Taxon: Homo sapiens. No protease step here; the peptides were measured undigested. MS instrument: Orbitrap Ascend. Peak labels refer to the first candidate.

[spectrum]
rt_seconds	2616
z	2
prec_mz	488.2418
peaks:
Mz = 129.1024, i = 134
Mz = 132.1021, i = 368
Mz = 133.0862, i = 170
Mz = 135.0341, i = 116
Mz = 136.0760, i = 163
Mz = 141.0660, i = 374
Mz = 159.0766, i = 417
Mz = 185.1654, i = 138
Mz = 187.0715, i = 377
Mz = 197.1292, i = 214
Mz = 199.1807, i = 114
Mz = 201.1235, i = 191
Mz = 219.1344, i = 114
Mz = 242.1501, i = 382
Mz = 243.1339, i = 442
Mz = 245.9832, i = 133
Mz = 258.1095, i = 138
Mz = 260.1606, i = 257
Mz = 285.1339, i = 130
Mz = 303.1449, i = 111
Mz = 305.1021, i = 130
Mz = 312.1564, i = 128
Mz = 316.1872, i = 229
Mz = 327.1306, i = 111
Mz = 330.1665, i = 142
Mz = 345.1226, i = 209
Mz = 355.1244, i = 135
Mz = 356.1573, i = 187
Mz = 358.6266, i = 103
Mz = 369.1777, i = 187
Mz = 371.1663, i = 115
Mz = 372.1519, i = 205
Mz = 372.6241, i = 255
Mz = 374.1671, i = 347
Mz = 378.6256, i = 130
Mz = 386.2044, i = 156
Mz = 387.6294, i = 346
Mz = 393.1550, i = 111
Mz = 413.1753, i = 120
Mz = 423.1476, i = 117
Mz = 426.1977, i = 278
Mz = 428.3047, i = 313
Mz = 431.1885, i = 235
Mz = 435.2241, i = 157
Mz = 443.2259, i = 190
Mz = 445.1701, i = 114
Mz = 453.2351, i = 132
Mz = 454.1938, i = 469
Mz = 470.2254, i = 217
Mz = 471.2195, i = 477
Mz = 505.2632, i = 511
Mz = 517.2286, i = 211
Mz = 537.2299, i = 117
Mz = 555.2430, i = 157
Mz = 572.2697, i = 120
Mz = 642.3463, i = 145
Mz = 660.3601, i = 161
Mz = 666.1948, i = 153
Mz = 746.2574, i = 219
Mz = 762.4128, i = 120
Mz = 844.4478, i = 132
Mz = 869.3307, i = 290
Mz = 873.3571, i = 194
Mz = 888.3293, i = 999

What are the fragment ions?
| m/z | ion |
|---|---|
| 132.1021 | y1 |
| 159.0766 | a2 |
| 187.0715 | b2 |
| 242.1501 | y2-18 |
| 243.1339 | y2-17 |
| 258.1095 | b3 |
| 260.1606 | y2 |
| 330.1665 | y3-17 |
| 355.1244 | b4-17 |
| 372.1519 | b4 |
| 374.1671 | internal-TGSQ |
| 386.2044 | y4-18 |
| 443.2259 | a5 |
| 454.1938 | b5-17 |
| 471.2195 | b5 |
| 505.2632 | y5 |
| 555.2430 | b6-17 |
| 572.2697 | b6 |

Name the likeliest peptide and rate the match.
GEANVTGSQL (prob. 99%)

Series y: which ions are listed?
y1, y2 and y5.

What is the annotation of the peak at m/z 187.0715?
m/z 187.0715 is due to b2, that is, the first 2 residues (GE), charge 1+.

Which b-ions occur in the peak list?
b2, b3, b4, b5 and b6.